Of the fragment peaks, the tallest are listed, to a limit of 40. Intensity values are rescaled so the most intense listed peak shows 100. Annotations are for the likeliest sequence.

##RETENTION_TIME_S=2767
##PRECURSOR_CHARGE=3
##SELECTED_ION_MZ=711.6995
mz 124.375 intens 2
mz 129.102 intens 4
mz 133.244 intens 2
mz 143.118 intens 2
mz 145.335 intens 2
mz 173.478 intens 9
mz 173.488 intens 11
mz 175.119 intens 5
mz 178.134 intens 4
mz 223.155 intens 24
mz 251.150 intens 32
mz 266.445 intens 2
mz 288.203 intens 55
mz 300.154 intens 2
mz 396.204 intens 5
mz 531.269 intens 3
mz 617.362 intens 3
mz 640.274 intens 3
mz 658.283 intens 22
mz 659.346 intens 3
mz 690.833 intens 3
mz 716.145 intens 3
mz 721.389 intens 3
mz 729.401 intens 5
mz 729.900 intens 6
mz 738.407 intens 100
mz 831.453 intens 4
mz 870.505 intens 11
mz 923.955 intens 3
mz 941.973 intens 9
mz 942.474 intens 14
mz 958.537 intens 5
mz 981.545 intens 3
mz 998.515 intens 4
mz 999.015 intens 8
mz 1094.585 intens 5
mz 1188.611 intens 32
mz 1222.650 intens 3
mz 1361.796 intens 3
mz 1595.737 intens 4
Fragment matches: 175.119 y1 +R, 288.203 y2 +L, 617.362 y5 +LTD, 870.505 y8 +PGV, 1222.650 y11 +QHS, 738.407 y13^2+ +PR, 941.973 y16^2+ +YED, 998.515 y17^2+ +L, 251.150 b2 +HL, 658.283 b5 +YED, 729.401 y13-H2O^2+, 729.900 y13-NH3^2+, 396.204 b3-H2O, 640.274 b5-H2O, 223.155 a2, 942.474 y16^2+ 13C, 999.015 y17^2+ 13C
Top hit: HLYEDPRQHSPGVLTDLR
Probability: 0.99
Alternative assignments: none
Molecular formula: C93H145N29O29; Theoretical neutral mass: 2132.0763 Da; Mass error: +0.2 ppm; Matched intensity: 73%; Bond coverage: 8 of 17; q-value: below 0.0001; From protein: Endoribonuclease Dicer (DICER1, Q9UPY3); Species: Homo sapiens

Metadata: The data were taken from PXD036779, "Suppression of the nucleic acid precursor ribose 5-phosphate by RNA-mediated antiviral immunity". Taxonomy: Homo sapiens. The study asks how the antiviral kinase PKR changes host glucose metabolism, and proposes that it phosphorylates and inhibits ribose 5-phosphate isomerase A (RPIA). In this proteomics part, split-Venus-tagged RPIA was co-expressed in PKR-suppressed HEK293 cells with either wild-type PKR or kinase-dead PKR (K296R). Complexes were captured by GFP-Trap to map phosphorylated residues. Recorded for this sample: strain: HEK293 (PKR suppressed); material: cells; time: 48 h after transfection; extract: GFP-Trap pull-down, tryptic digest. Protein digestion was performed with trypsin. Instrument: Orbitrap Fusion.